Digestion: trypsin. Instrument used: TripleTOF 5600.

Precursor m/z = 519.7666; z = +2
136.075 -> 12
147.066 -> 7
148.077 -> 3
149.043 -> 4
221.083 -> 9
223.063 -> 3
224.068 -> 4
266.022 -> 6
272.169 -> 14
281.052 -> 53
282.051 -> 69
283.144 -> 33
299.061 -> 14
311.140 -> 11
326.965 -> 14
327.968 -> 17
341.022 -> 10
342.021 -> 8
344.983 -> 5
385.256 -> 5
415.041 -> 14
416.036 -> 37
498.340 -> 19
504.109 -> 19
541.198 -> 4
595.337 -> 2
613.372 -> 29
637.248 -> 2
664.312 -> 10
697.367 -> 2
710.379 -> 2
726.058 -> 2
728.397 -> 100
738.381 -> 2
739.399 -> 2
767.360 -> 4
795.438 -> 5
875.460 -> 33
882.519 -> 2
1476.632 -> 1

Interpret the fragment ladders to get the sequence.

Precursor m/z 519.7666 at 2+ works out to 1037.519 Da neutral mass.

y series | from C-terminus | start H2O + H+ (19.018):
y2 272.169: +253.151 = a gap that may be P + R (this step gives no order)
y3 385.256: +113.087 = L/I
y4 498.340: +113.084 = L/I
y5 613.372: +115.032 = D
y6 728.397: +115.025 = D
y7 875.460: +147.063 = F
From: last y ion; to: whole peptide (MH+); difference: 163.07 = Y

b ladder from the N-terminus, baseline proton = 1.007:
b2 311.140: +310.133 = a gap that may be F + Y (this step gives no order)
b4 541.198: +230.058 = possibly D + D
b6 767.360: +226.162 = possibly L/I + L/I
Taking water and the last b ion from MH+ leaves 253.16 = a gap that may be P + R (this step gives no order)

Reading, N- to C-terminus: YFDDLL[253.151 Da] (unresolved stretches are given as masses). Each L may be isoleucine.

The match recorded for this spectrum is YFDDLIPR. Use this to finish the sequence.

Gap 253.151 -> PR (253.154)
The whole peptide comes to 1037.518 Da, against 1037.519 measured.

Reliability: secure, 99%
Fragment assignments:
272.169: y2+
385.256: y3+
498.340: y4+
613.372: y5+
728.397: y6+
875.460: y7+
311.140: b2+
541.198: b4+
767.360: b6+
710.379: y6-H2O+
283.144: a2+
136.075: imm Y